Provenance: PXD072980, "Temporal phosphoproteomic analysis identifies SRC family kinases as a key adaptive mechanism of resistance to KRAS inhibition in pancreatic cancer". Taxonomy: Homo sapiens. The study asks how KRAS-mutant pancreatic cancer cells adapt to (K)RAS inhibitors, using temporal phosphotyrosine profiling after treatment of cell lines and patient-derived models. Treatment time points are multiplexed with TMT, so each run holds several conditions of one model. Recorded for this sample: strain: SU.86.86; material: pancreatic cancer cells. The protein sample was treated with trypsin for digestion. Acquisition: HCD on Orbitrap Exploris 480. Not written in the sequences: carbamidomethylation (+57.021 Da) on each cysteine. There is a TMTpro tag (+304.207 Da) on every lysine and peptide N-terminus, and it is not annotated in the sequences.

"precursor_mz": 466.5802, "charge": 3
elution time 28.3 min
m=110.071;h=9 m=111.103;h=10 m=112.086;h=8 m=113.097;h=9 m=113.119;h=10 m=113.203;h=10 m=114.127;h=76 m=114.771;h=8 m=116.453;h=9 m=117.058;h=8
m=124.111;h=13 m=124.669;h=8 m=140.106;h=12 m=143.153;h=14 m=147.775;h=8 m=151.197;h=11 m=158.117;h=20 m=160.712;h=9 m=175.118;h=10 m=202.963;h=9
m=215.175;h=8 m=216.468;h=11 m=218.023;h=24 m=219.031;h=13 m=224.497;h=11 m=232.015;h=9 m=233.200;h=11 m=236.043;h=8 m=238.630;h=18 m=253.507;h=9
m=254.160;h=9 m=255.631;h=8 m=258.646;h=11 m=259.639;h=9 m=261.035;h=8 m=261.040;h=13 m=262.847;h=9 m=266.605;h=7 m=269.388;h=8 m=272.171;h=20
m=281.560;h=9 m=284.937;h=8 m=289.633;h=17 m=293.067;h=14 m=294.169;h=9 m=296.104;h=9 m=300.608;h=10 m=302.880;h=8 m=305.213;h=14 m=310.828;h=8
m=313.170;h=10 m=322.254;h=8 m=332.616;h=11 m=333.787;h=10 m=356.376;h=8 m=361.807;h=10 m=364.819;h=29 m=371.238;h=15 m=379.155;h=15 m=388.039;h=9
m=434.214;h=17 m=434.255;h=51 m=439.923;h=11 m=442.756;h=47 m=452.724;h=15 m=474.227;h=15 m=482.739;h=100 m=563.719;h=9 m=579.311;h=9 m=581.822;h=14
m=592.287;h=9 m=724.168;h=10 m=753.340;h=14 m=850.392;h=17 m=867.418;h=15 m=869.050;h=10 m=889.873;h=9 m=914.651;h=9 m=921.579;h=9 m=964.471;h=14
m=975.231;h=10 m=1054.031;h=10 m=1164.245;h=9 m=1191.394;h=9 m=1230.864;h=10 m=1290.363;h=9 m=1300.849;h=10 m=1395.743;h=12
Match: EPPY[Phospho]RVPR
Match probability: 0.99
Elemental formula: C54[13C]7H98N15[15N]2O18P; Mass error: -0.1 ppm; Intensity explained: 27%; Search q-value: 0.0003; Source protein: Matrin-3 (MATR3, P43243); Organism: Homo sapiens; Precursor neutral mass: 1396.719 Da; Residues the ladder does not order: P3-R5
Peak identities: immonium R-NH3 (112.086) | y1 (175.118) | y2-H2O (254.160) | y2 (272.171) | cleaved tag (305.213) | y3 (371.238) | y6²⁺ (434.214) | b1 (434.255) | y7-NH3²⁺ (474.227) | y7²⁺ (482.739) | y5-NH3 (753.340) | y6-NH3 (850.392) | y6 (867.418) | y7 (964.471)